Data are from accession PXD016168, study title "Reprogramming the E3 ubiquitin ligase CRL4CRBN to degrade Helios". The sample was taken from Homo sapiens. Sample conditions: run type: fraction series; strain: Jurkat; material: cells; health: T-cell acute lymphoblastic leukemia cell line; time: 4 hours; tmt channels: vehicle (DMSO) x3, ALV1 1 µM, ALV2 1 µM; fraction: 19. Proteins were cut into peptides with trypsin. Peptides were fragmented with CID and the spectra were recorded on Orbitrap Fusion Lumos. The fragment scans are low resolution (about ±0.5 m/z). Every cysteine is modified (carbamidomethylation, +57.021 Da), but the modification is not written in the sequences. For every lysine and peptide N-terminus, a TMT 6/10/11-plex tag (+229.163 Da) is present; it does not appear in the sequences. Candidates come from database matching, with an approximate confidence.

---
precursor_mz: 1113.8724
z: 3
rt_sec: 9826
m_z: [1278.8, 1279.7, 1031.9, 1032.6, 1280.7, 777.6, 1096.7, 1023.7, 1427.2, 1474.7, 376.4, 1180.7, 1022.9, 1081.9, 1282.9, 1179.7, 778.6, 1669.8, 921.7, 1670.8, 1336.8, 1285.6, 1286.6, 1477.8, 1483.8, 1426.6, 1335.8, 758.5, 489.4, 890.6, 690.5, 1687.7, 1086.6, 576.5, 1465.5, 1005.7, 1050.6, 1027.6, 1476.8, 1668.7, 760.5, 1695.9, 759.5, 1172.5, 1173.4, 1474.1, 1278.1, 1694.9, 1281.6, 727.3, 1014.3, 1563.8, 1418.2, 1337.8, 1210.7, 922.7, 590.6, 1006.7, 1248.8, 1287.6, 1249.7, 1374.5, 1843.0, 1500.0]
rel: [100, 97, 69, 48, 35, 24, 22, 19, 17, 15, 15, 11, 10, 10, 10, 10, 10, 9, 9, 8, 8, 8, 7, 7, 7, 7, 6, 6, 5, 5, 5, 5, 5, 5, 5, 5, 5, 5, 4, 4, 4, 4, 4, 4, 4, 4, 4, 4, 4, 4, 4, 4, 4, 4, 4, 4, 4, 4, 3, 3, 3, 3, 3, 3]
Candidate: LAEGSAYEEVPTSMM[Oxidation]YSENDISNSIK, 0.70; else LAEGSAYEEVPTSM[Oxidation]MYSENDISNSIK, 0.30
Localization is not certain.
Protein match: 1-phosphatidylinositol 4,5-bisphosphate phosphodiesterase gamma-1 (PLCG1, P19174)
Assigned peaks (top candidate):
376.4: y_1
489.4: y_2
576.5: y_3
690.5: y_4
758.5: b_6
760.5: y_5-NH3
777.6: y_5
778.6: y_5+i
890.6: y_6
921.7: b_7 or b_15(2+)
1005.7: y_7
1006.7: y_7+i
1022.9: y_16-H2O(2+) or y_16-NH3(2+)
1031.9: y_16(2+)
1032.6: b_8-H2O
1050.6: b_8
1179.7: b_9
1248.8: y_9
1278.8: b_10
1279.7: b_10+i
1335.8: y_10
1476.8: b_12
1563.8: b_13
1694.9: b_14
1695.9: b_14+i